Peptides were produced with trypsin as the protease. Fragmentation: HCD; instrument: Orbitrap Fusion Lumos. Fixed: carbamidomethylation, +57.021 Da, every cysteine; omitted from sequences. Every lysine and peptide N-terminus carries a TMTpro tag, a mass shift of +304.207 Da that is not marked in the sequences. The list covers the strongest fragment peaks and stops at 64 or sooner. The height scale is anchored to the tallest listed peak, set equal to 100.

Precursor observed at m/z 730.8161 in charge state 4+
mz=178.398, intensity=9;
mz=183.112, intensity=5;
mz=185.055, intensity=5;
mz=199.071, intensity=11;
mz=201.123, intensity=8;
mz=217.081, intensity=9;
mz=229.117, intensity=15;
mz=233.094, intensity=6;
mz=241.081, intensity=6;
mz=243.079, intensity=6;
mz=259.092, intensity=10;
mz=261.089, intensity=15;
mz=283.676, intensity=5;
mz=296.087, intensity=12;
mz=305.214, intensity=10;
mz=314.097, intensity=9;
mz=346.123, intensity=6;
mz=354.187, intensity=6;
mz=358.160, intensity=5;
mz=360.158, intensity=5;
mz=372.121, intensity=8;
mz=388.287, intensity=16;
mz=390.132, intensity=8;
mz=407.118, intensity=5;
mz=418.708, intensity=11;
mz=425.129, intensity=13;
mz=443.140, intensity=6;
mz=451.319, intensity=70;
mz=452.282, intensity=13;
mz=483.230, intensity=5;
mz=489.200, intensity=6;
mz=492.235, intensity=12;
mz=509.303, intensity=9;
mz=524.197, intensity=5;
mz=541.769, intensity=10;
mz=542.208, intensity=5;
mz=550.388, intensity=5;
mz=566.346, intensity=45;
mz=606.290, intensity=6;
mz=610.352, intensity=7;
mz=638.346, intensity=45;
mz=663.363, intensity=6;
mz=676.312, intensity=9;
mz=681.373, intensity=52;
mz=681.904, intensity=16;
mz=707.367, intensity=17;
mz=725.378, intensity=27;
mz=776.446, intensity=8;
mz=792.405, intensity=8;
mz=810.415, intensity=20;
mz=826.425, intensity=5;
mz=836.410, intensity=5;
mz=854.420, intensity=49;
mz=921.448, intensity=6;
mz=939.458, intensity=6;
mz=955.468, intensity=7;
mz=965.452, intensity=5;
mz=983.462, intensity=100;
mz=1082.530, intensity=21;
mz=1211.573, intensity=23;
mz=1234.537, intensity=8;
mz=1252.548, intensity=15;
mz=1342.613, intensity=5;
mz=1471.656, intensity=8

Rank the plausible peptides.
#1 FGESEEVEMEVES(+79.97)DEEDDK, confident

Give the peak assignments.
199.071 [internal-ES-H2O]; 201.123 [internal-EV-CO]; 217.081 [internal-ES]; 229.117 [internal-EV]; 233.094 [internal-EM-CO]; 241.081 [internal-EE-H2O]; 243.079 [internal-EM-H2O]; 259.092 [internal-EE]; 261.089 [internal-EM]; 283.676 [y2(2+)]; 305.214 [tag ion]; 346.123 [internal-ESE]; 358.160 [internal-EEV]; 360.158 [internal-VEM]; 372.121 [internal-EME-H2O]; 390.132 [internal-EME]; 451.319 [y1]; 452.282 [b1]; 489.200 [internal-EVEM]; 509.303 [b2]; 566.346 [y2]; 610.352 [a3]; 638.346 [b3]; 663.363 [y3-H2O]; 676.312 [y9-H3PO4(2+)]; 681.373 [y3]; 707.367 [b4-H2O]; 725.378 [b4]; 792.405 [y4-H2O]; 810.415 [y4]; 826.425 [a5]; 836.410 [b5-H2O]; 854.420 [b5]; 921.448 [y5-H2O]; 939.458 [y5]; 955.468 [a6]; 965.452 [b6-H2O]; 983.462 [b6]; 1082.530 [b7]; 1211.573 [b8]; 1252.548 [y8-H3PO4]; 1342.613 [b9]; 1471.656 [b10]

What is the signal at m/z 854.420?
The identity of the m/z 854.420 peak is b5: the first 5 residues (FGESE), charge 1+.

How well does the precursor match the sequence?
Computed m/z 730.8170, giving -1.3 ppm error.